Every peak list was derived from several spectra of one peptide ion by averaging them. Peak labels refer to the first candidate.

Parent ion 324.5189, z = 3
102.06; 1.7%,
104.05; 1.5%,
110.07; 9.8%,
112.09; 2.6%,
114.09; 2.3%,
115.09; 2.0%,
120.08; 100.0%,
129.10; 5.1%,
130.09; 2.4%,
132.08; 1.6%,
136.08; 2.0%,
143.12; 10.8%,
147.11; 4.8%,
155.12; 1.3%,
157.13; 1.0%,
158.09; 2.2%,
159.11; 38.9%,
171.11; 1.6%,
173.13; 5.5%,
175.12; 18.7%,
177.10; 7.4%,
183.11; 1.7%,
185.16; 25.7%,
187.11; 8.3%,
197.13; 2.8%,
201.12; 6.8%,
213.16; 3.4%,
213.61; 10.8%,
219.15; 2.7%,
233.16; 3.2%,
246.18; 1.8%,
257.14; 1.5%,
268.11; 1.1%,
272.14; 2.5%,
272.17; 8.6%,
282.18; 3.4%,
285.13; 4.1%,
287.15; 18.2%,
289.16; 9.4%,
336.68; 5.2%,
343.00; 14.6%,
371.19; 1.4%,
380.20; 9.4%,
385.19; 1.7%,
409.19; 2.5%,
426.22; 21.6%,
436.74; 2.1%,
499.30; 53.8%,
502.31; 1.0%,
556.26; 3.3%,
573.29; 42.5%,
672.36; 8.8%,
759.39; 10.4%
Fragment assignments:
175.12	y1
289.16	y2
426.22	y3
213.61	y3²⁺
573.29	y4
287.15	y4²⁺
672.36	y5
336.68	y5²⁺
759.39	y6
380.20	y6²⁺
436.74	y7²⁺
213.16	b2
158.09	y1-NH3
272.14	y2-NH3
409.19	y3-NH3
556.26	y4-NH3
371.19	y6-H2O²⁺
282.18	b3-H2O
185.16	a2
159.11	internal SV-CO
173.13	internal LS-CO
183.11	internal LS-H2O
187.11	internal SV
201.12	internal LS
257.14	internal FH-CO
285.13	internal FH
110.07	imm. H
112.09	imm. R-NH3
120.08	imm. F
Suggested sequence: VLSVFHNR, probability 99%
Mods: none
Chemical formula: C44H70N14O11
Calculated mass: 970.5348 Da
Intensity explained: 74%
Cleavages seen: 7 of 7
Species: Escherichia coli
Order not shown by the fragments: none

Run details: Species: Escherichia coli. The experiment used HCD for fragmentation.